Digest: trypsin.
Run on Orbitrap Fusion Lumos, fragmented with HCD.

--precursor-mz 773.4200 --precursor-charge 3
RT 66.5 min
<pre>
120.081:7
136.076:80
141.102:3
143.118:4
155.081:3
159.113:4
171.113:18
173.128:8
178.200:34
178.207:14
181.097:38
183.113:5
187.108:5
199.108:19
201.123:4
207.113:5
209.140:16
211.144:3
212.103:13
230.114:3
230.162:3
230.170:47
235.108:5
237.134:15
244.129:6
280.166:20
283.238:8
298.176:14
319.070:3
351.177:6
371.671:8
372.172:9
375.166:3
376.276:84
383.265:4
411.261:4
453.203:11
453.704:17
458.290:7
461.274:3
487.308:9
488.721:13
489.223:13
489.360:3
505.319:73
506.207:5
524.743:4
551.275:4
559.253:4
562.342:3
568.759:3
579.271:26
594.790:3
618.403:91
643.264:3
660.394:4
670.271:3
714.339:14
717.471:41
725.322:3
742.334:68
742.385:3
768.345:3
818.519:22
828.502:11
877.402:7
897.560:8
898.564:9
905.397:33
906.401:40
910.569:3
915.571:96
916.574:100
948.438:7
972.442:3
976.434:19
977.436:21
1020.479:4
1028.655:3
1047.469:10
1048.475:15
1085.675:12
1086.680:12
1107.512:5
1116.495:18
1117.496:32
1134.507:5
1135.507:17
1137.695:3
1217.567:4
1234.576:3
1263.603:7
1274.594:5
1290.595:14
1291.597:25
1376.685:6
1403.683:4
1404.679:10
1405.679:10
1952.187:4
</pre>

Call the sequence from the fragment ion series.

Neutral mass 2317.238 Da (precursor m/z 773.4200, 3+).

Reading from the C-terminal end, the y series starts at water plus a proton (19.018):
y1 376.276: +357.258 = K(+229.16)
y2 505.319: +129.043 = E
y3 618.403: +113.084 = L/I
y4 717.471: +99.068 = V
y5 818.519: +101.048 = T
y6 915.571: +97.052 = P
y7 1028.655: +113.084 = L/I
y8 1085.675: +57.020 = G
From the last y ion up to MH+: 1232.57 = an unassigned stretch

b-ion series, N-terminus onward, starting at 1.007 (a proton):
b2 237.134: +236.127 = a gap (could be H + V, in either order)
b? 351.177: +114.043 = tentatively N, or G + G
b? 579.271: +228.094 = a gap (could be D + L/I, or E + V, or M + P, or N + N, in either order)
b? 742.334: +163.063 = Y
b? 905.397: +163.063 = Y
b? 976.434: +71.037 = A
b? 1047.469: +71.035 = A
b? 1134.507: +87.038 = S
b? 1290.595: +156.088 = a gap (could be R, or G + V, in either order)
b? 1403.683: +113.088 = L/I

Between the cleavages of b 1134.507 and y 1085.675, by the precursor mass: 99.07 = V

Putting the steps together: <gap 236.127><gap 114.043><gap 228.094>YYAASVGLPTVLEK(+229.16). This is not a full sequence. L is written for L/I.

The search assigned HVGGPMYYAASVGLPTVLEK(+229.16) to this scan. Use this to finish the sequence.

The gap of 236.127 is HV, calculated 236.127.
The gap of 114.043 is GG, calculated 114.043.
The gap of 228.094 is PM, calculated 228.093.
The peptide's calculated mass is 2317.234 Da.

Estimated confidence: firm, 99%
Annotation: 136.076 (Imm-Y), 143.118 (internal GL-CO), 155.081 (internal GP), 159.113 (internal SV-CO), 171.113 (internal GL), 173.128 (internal TV-CO), 181.097 (internal PT-H2O), 183.113 (internal TV-H2O), 187.108 (internal SV), 199.108 (internal PT), 201.123 (internal TV), 207.113 (internal YA-CO), 209.140 (a2), 211.144 (internal LP), 212.103 (internal GGP), 230.114 (internal AAS), 230.170 (intact tag), 235.108 (internal YA), 237.134 (b2), 244.129 (internal SVG), 280.166 (internal PTV-H2O), 298.176 (internal PTV), 351.177 (b4), 371.671 (b7²⁺), 376.276 (y1), 411.261 (internal LPTV), 453.203 (b8²⁺), 458.290 (y6²⁺), 487.308 (y2-H2O), 488.721 (b9²⁺), 489.223 (b9²⁺ iso1), 505.319 (y2), 551.275 (a6), 579.271 (b6), 618.403 (y3), 714.339 (a7), 717.471 (y4), 742.334 (b7), 818.519 (y5), 877.402 (a8), 897.560 (y6-H2O), 898.564 (y6-H2O iso1), 905.397 (b8), 915.571 (y6), 916.574 (y6 iso1), 948.438 (a9), 976.434 (b9), 977.436 (b9 iso1), 1028.655 (y7), 1047.469 (b10), 1085.675 (y8), 1086.680 (y8 iso1), 1116.495 (b11-H2O), 1134.507 (b11), 1290.595 (b13), 1403.683 (b14)